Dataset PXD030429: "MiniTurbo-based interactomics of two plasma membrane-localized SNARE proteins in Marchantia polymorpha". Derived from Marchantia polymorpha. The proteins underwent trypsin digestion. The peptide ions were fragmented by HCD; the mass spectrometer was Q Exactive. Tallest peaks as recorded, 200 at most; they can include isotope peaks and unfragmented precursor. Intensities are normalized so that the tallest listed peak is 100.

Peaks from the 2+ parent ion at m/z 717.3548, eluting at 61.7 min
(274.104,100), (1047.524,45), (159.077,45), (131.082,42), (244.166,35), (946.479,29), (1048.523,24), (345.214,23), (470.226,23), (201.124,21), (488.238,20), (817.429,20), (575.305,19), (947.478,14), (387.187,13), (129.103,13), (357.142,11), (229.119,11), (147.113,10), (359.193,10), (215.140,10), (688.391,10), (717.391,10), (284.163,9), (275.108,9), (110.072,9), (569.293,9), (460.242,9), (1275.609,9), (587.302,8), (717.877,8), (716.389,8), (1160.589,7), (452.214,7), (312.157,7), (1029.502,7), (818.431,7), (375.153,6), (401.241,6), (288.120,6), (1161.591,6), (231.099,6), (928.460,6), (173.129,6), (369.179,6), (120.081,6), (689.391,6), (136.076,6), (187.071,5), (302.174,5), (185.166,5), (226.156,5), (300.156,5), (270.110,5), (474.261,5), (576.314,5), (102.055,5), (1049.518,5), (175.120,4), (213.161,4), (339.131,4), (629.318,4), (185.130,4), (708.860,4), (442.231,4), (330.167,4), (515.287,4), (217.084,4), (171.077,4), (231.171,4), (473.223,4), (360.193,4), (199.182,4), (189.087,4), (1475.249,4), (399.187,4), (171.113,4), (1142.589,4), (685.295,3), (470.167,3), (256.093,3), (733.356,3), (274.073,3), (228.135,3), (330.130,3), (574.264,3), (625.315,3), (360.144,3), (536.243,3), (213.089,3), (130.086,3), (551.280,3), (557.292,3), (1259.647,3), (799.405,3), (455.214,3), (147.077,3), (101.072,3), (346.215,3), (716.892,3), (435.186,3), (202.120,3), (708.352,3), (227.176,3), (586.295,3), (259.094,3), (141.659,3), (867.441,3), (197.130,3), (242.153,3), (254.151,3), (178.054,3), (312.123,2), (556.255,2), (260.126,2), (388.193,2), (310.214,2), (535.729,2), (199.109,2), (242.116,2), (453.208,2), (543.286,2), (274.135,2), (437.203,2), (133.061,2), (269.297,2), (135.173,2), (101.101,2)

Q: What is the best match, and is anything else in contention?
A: SADLTEELTETPK (99%)

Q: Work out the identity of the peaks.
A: 102.055 imm(E) | 129.103 y1-H2O | 130.086 y1-NH3 | 131.082 a2 | 147.113 y1 | 159.077 b2 | 171.113 TP-CO internal | 187.071 AD internal | 197.130 LT-H2O internal | 199.109 TP internal | 201.124 DL-CO internal | 213.089 TE-H2O internal | 215.140 LT internal | 226.156 y2-H2O | 229.119 DL internal | 231.099 TE internal | 244.166 y2 | 256.093 b3-H2O | 259.094 EE internal | 274.104 b3 | 275.108 b3+i | 300.156 ADL internal | 312.157 DLT-H2O internal | 330.167 DLT internal | 345.214 y3 | 346.215 y3+i | 359.193 a4 | 360.144 TEE internal | 360.193 a4+i | 369.179 b4-H2O | 387.187 b4 | 388.193 b4+i | 460.242 a5 | 470.226 b5-H2O | 473.223 LTEE internal | 474.261 y4 | 488.238 b5 | 557.292 y5-H2O | 575.305 y5 | 576.314 y5+i | 629.318 y11-H2O²⁺ | 688.391 y6 | 689.391 y6+i | 708.352 precursor-H2O²⁺ | 817.429 y7 | 818.431 y7+i | 928.460 y8-H2O | 946.479 y8 | 947.478 y8+i | 1047.524 y9 | 1048.523 y9+i | 1049.518 y9+2i | 1142.589 y10-H2O

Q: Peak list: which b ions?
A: b2, b3, b4 and b5.